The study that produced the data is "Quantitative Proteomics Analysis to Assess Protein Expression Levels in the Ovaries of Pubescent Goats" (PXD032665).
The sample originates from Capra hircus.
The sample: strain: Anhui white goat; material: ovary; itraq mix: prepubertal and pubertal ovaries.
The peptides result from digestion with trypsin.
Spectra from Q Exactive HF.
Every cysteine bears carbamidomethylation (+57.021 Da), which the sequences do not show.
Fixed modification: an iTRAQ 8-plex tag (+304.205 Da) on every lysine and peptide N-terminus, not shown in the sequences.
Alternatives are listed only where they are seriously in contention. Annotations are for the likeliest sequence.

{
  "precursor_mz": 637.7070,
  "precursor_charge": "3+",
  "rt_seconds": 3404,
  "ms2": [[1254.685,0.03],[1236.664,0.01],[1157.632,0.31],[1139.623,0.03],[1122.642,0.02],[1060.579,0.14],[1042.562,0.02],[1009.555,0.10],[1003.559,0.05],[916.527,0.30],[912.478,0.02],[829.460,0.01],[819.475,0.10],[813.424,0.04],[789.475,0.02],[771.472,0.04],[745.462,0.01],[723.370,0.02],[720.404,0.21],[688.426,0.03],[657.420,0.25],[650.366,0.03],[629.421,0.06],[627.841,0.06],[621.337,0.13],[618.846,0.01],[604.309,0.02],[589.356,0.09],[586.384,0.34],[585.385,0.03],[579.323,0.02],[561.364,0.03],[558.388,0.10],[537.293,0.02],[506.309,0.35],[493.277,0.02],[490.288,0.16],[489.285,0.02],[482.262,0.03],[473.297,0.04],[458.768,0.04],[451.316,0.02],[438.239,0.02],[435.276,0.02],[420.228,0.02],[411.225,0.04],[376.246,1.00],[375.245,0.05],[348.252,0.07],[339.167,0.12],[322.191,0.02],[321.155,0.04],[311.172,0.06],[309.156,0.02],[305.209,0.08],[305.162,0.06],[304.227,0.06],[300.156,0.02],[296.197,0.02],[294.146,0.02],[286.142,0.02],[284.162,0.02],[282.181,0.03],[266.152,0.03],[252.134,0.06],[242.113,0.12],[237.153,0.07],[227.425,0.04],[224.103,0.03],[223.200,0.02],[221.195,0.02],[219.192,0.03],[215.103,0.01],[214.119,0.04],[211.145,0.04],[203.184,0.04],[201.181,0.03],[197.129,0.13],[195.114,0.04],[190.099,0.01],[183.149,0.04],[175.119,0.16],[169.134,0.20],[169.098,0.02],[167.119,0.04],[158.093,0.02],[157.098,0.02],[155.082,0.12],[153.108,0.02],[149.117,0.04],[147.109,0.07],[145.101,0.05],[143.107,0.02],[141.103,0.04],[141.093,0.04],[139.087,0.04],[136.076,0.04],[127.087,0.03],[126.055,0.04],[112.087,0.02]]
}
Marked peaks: y1 +R = 175.119; y2 +F = 322.191; y3 +L = 435.276; y4 +A = 506.309; y5 +N(+0.98) = 621.337; y5(2+) = 311.172; y6 +V = 720.404; y7 +V = 819.475; y8 +P = 916.527; y8(2+) = 458.768; y9 +S = 1003.559; y10 +G = 1060.579; y11 +P = 1157.632; y11(2+) = 579.323; y12 +P = 1254.685; y12(2+) = 627.841; b1 +A = 376.246; b2 +P = 473.297; b3 +L = 586.384; b4 +A = 657.420; y1-NH3 = 158.093; y2-NH3 = 305.162; y4-NH3 = 489.285; y5-NH3 = 604.309; y9-H2O(2+) = 493.277; y10-H2O = 1042.562; y11-H2O = 1139.623; y12-H2O = 1236.664; y12-H2O(2+) = 618.846; a1 = 348.252; a3 = 558.388; int PG-CO = 127.087; int AP-CO = 141.103; int PG = 155.082; int PP-CO = 167.119; int AP = 169.098; int PV-CO = 169.134; int PL-CO = 183.149; int PP = 195.114; int PV = 197.129; int PL = 211.145; int VN(+0.98) = 215.103; int PGS-H2O = 224.103; int PGS = 242.113; int PPG = 252.134; int APP = 266.152; int PLA = 282.181; int SPV = 284.162; int VN(+0.98)A = 286.142; int PVV = 296.197; int N(+0.98)AL = 300.156; int PPGS = 339.167; int PVVN(+0.98) = 411.225; int PGSPV = 438.239; int PVVN(+0.98)A = 482.262; imm R-NH3 = 112.087
Interpretation: APLAPPGSPVVN(+0.98)ALFR (confidence 99%)
Precursor mass error: +3.1 ppm
Explained intensity: 76%
Cleavages seen: 15 of 15
From protein: Inositol-3-phosphate synthase 1 (ISYNA1, A0A452FRH9)
Position in protein: 466-481
Taxon: Capra hircus
Measured neutral mass: 1910.099 Da